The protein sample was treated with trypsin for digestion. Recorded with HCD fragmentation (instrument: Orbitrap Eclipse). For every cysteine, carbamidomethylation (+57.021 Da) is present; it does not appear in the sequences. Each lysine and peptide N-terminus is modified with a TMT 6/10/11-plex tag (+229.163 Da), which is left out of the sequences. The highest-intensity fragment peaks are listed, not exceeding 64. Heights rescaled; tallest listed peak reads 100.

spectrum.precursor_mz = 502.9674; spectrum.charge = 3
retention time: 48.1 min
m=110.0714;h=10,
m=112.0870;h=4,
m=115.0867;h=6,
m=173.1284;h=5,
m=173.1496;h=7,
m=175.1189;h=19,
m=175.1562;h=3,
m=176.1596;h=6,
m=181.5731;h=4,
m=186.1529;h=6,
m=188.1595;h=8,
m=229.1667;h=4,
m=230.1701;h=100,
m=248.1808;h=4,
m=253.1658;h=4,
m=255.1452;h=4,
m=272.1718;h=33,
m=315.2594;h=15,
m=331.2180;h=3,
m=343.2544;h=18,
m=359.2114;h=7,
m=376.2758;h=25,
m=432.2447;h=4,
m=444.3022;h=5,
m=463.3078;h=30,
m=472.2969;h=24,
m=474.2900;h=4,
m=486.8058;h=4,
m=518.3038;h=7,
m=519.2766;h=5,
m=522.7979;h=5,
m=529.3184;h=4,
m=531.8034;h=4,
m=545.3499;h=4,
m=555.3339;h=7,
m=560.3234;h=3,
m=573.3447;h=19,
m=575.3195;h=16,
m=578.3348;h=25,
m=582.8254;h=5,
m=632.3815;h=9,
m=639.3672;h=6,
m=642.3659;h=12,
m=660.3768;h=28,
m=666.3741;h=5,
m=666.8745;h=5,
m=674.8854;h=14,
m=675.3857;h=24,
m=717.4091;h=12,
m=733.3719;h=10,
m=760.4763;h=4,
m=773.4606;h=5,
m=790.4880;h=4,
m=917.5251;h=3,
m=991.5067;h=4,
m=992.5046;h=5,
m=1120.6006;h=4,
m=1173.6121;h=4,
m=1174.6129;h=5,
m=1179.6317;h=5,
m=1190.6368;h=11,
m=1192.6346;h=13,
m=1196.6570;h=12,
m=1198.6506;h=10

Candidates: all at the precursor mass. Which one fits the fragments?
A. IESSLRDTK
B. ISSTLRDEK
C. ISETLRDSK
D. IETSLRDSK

Choose D, IETSLRDSK. Matched ions (b and y): 5 for A, 4 for B, 8 for C and 11 for D.

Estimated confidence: near certain
Fragment assignments: 112.0870 -> immonium R-NH3, 230.1701 -> tag ion, 315.2594 -> a1, 343.2544 -> b1, 359.2114 -> y4-NH3++, 376.2758 -> y1, 444.3022 -> a2, 463.3078 -> y2, 472.2969 -> b2, 518.3038 -> y7++, 522.7979 -> b7++, 545.3499 -> a3, 555.3339 -> b3-H2O, 560.3234 -> y3-H2O, 573.3447 -> b3, 578.3348 -> y3, 582.8254 -> y8++, 632.3815 -> a4, 642.3659 -> b4-H2O, 660.3768 -> b4, 717.4091 -> y4-NH3, 773.4606 -> b5, 917.5251 -> y6-NH3